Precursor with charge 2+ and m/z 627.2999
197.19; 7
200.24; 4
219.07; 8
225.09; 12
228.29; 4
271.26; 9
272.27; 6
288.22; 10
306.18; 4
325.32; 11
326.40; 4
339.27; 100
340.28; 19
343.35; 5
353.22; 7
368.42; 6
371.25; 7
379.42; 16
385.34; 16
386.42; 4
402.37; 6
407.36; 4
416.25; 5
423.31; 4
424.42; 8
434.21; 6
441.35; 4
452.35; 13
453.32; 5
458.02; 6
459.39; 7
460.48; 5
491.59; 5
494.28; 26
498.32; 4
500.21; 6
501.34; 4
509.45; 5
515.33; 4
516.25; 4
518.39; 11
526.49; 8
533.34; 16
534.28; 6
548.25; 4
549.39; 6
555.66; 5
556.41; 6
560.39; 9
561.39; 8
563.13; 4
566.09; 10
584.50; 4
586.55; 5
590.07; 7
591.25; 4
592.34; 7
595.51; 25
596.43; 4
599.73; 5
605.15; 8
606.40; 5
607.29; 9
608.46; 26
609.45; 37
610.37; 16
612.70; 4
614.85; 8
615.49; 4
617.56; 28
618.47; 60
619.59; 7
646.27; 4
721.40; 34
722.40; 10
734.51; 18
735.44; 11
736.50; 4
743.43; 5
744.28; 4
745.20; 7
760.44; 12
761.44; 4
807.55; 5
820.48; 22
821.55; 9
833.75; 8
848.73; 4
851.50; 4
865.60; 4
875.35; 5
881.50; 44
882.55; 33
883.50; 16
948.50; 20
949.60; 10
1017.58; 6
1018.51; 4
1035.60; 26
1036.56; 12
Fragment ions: 494.28 = y4+, 607.29 = y5+ +I, 721.40 = y6+ +N, 820.48 = y7+ +V, 948.50 = y8+ +Q, 1035.60 = y9+ +S, 518.39 = y9++, 219.07 = b2+ +M(+15.99)A, 306.18 = b3+ +S, 434.21 = b4+ +Q, 533.34 = b5+ +V, 760.44 = b7+ +NI, 1017.58 = y9-H2O+, 288.22 = b3-H2O+, 416.25 = b4-H2O+, 515.33 = b5-H2O+, 743.43 = b7-NH3+, 618.47 = precursor-H2O++, 534.28 = b5+ M+1, 722.40 = y6+ M+1, 761.44 = b7+ M+1, 821.55 = y7+ M+1, 949.60 = y8+ M+1, 1036.56 = y9+ M+1
Putative IDs:
1. M(+15.99)ASQVNIDGFR - confident, 99%
PTMs: oxidation on M1
Molecular formula: C52H84N16O18S
Calculated mass: 1252.5870 Da
Mass error: -1.4 ppm
Order taken from the database: M1-A2, D8-R11

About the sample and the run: The study's record names Bathymodiolus thermophilus and Bathymodiolus azoricus. Recorded for this sample: material: gill tissue. Proteins were cut into peptides with trypsin. Fragment m/z values are accurate only to about 0.5.